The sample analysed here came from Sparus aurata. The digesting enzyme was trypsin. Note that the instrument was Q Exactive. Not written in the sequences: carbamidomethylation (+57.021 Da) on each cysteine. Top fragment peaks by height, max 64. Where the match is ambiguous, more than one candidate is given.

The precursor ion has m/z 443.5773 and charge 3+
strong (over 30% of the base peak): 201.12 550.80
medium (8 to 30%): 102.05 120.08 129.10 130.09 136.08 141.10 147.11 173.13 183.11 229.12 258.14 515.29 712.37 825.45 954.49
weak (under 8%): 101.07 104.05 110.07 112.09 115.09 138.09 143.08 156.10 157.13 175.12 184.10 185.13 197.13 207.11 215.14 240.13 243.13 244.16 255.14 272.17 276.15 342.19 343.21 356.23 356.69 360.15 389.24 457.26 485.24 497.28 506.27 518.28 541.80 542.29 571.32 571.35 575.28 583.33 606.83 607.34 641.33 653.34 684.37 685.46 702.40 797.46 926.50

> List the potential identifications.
{"DLANRLQELEK": "firm, 99%"}

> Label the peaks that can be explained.
101.07,imm(Q)
102.05,imm(E)
112.09,imm(R-17)
129.10,y1-18
130.09,y1-17
147.11,y1
157.13,internal-LA-28
185.13,internal-LA
201.12,a2
215.14,internal-EL-28
229.12,b2
243.13,internal-EL
258.14,y2-18
276.15,y2
342.19,internal-ANR
389.24,y3
515.29,y8^2
518.28,y4
541.80,y9-18^2
542.29,y9-17^2
550.80,y9^2
Likely also present: KSPDFVFYAPR (3+), giving y1 175.12, y2 272.17, y3 343.21, y4 506.27, b5 575.28, y5 653.34